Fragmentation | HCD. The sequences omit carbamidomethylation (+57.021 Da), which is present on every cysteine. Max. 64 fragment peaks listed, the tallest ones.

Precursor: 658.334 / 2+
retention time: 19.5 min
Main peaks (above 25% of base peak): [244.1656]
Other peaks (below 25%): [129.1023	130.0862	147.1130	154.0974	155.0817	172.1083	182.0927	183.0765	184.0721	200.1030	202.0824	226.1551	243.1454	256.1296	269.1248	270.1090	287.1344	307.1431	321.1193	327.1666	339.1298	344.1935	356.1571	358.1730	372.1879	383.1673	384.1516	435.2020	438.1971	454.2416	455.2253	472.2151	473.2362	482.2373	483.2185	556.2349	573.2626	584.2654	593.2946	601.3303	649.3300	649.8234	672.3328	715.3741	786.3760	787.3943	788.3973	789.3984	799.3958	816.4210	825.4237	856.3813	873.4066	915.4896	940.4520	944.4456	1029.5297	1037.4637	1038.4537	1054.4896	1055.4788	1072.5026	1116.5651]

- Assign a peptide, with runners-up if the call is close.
  QASNVTNKNDPK
Estimated confidence: 99%
Alternative assignments: none

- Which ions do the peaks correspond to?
  129.1023 y1-H2O
130.0862 y1-NH3
147.1130 y1
172.1083 a2
182.0927 b2-H2O
183.0765 b2-NH3
184.0721 SN-H2O internal
200.1030 b2
202.0824 SN internal
226.1551 y2-H2O
243.1454 NK internal
244.1656 y2
269.1248 b3-H2O
270.1090 b3-NH3
287.1344 b3
344.1935 TNK internal
358.1730 KND internal
372.1879 ASNV internal
383.1673 b4-H2O
384.1516 b4-NH3
455.2253 y4-H2O
472.2151 NKND internal
473.2362 y4
482.2373 b5-H2O
483.2185 b5-NH3
584.2654 b6-NH3
601.3303 y5
649.3300 precursor-H2O++
649.8234 precursor-NH3++
715.3741 y6
799.3958 y7-NH3
816.4210 y7
825.4237 b8-H2O
915.4896 y8
940.4520 b9-NH3
1029.5297 y9
1054.4896 b10-H2O
1055.4788 b10-NH3
1072.5026 b10
1116.5651 y10

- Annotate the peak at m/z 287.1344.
  Assignment for m/z 287.1344: b3, i.e. the first 3 residues (QAS), charge 1+.

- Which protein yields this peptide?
  RNA-binding protein Raly (RALY, Q9UKM9), residues 6 to 17.

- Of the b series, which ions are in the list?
  b2, b3 and b10.